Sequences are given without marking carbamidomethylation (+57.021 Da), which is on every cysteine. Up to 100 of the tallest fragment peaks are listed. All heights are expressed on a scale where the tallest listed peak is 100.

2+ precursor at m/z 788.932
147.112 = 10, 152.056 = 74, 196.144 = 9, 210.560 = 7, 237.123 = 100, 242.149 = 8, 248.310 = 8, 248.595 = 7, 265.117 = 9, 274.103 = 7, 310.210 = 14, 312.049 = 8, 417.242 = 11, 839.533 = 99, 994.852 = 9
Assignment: TYGDTSIPIVIVGNK
P(correct): 90%
Calculated monoisotopic mass: 1575.8508 Da | Backbone bonds with an ion: 4 of 14 | Taxon: Caenorhabditis elegans | Neutral mass: 1575.849 Da | Residues whose order the peaks leave open: T1-Y2, G3-I7, P8-I11, V12-N14
Fragment matches: y1 (147.112) | a2 (237.123) | b2 (265.117) | internal-GDT (274.103) | internal-PIV (310.210) | y4 (417.242) | y8 (839.533)

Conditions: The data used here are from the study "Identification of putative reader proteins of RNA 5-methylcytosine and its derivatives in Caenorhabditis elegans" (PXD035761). Origin (species): Caenorhabditis elegans. Sample conditions: material: whole worm lysate, RNA bait pulldown; time: gravid adult; medium: NGM plates with E. coli HB101. Proteolysis was carried out with trypsin. MS/MS acquired on Q Exactive. Fragment m/z values are singly charged equivalents where a charge could be assigned, and as recorded otherwise.